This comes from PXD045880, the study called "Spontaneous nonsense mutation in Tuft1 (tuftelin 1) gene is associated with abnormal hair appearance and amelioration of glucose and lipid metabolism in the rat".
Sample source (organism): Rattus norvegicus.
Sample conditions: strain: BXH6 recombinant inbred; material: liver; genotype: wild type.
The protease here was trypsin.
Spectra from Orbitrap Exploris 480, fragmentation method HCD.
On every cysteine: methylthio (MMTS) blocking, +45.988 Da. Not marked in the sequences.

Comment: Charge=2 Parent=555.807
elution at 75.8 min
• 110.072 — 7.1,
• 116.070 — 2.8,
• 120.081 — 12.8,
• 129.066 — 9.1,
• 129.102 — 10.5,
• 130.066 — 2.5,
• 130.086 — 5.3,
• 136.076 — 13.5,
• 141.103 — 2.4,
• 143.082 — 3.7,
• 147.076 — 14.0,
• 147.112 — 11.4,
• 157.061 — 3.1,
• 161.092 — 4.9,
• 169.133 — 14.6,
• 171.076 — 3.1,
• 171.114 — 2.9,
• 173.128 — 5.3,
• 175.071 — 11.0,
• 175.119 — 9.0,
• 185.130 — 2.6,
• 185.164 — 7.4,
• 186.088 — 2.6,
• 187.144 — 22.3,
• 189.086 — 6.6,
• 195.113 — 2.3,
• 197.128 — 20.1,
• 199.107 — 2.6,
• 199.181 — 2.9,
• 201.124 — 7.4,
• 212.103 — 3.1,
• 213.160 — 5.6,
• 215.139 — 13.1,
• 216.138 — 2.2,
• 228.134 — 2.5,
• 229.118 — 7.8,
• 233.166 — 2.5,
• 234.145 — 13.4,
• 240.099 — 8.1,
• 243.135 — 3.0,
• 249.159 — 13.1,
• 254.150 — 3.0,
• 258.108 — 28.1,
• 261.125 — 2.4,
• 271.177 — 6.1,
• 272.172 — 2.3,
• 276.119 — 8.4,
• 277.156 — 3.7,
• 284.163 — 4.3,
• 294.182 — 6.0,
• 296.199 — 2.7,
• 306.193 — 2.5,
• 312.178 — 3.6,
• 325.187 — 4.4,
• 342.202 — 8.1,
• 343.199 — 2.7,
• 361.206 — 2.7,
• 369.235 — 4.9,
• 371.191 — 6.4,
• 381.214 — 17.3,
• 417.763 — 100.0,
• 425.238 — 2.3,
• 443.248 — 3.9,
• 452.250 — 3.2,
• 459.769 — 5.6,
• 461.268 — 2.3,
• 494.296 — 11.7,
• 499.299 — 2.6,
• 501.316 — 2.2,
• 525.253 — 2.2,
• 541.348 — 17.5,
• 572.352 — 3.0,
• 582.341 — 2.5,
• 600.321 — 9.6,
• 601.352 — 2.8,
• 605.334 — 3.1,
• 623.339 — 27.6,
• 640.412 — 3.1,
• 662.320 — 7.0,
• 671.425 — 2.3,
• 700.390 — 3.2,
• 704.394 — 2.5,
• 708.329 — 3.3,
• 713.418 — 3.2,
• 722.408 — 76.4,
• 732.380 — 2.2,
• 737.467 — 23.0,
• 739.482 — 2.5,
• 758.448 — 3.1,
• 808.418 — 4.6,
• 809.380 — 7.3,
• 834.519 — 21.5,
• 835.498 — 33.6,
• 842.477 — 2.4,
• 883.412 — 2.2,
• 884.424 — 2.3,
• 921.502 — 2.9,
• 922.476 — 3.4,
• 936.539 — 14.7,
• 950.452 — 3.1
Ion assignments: 120.081 (imm. F), 129.102 (y1-H2O), 130.086 (y1-NH3), 147.076 (a2), 147.112 (y1), 157.061 (b2-H2O), 175.071 (b2), 216.138 (y2-H2O), 234.145 (y2), 258.108 (b3-H2O), 276.119 (b3), 312.178 (y5++), 342.202 (IVE internal), 371.191 (b4-H2O), 381.214 (y3), 443.248 (TIVE internal), 459.769 (y8-H2O++), 494.296 (y4), 605.334 (y5-H2O), 623.339 (y5), 704.394 (y6-H2O), 722.408 (y6), 835.498 (y7), 936.539 (y8)
Candidate: SSTIVEIFSK
Confidence in the match: 99%
Formula: C50H83N11O17
Matched intensity: 39%
Bond coverage: 8 of 9